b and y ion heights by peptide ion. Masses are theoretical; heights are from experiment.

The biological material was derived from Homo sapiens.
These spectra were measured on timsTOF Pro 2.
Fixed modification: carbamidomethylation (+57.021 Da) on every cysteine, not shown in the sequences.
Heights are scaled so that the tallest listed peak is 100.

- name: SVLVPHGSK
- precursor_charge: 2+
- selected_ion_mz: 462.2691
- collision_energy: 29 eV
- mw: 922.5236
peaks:
291.166 ... 49 "y3"
428.225 ... 29 "y4"
525.278 ... 100 "y5"
624.346 ... 31 "y6"
737.430 ... 26 "y7"
777.425 ... 22 "b8"

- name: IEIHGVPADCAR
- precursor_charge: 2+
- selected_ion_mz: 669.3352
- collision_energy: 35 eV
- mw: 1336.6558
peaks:
243.134 ... 49 "b2"
406.187 ... 53 "y3"
493.277 ... 44 "b4"
550.298 ... 47 "b5"
649.367 ... 66 "b6"
689.304 ... 100 "y6"
788.372 ... 44 "y7"
845.393 ... 60 "y8"
932.484 ... 50 "b9"
982.452 ... 63 "y9"
1095.536 ... 6 "y10"

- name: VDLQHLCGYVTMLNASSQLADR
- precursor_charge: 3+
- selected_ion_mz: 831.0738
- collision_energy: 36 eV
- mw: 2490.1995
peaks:
361.183 ... 34 "y3"
474.267 ... 21 "y4"
537.781 ... 51 "y10++"
543.755 ... 54 "b9++"
593.290 ... 62 "b10++"
593.304 ... 50 "b5"
602.326 ... 45 "y5"
603.301 ... 33 "y11++"
643.814 ... 45 "b11++"
653.825 ... 50 "y12++"
689.358 ... 23 "y6"
706.388 ... 37 "b6"
709.334 ... 36 "b12++"
765.876 ... 34 "b13++"
776.390 ... 30 "y7"
822.897 ... 40 "b14++"
847.427 ... 36 "y8"
858.416 ... 100 "b15++"
866.419 ... 61 "b7"
893.417 ... 60 "y16++"
923.440 ... 39 "b8"
945.448 ... 35 "b17++"
961.470 ... 50 "y9"
1074.554 ... 14 "y10"
1086.504 ... 29 "b9"
1185.572 ... 15 "b10"
1205.594 ... 36 "y11"
1306.642 ... 14 "y12"
1530.744 ... 16 "b13"

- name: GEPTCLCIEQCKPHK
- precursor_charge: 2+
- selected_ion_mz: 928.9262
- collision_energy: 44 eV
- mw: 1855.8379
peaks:
381.224 ... 100 "y3"
509.319 ... 78 "y4"
545.202 ... 73 "b5"
658.286 ... 92 "b6"
669.350 ... 52 "y5"
797.409 ... 53 "y6"
818.317 ... 45 "b7"
926.451 ... 92 "y7"
931.401 ... 97 "b8"
1188.502 ... 57 "b10"
1199.566 ... 75 "y9"
1312.650 ... 54 "y10"

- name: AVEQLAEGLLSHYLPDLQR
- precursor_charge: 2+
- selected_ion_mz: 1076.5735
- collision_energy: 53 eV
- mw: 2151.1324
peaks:
416.262 ... 97 "y3"
428.214 ... 57 "b4"
541.298 ... 30 "b5"
612.335 ... 76 "b6"
628.341 ... 88 "y5"
741.378 ... 83 "b7"
741.425 ... 45 "y6"
798.399 ... 100 "b8"
904.489 ... 40 "y7"
911.483 ... 87 "b9"
1128.580 ... 97 "y9"
1241.664 ... 26 "y10"
1411.722 ... 33 "b13"
1524.806 ... 50 "b14"
1540.812 ... 42 "y13"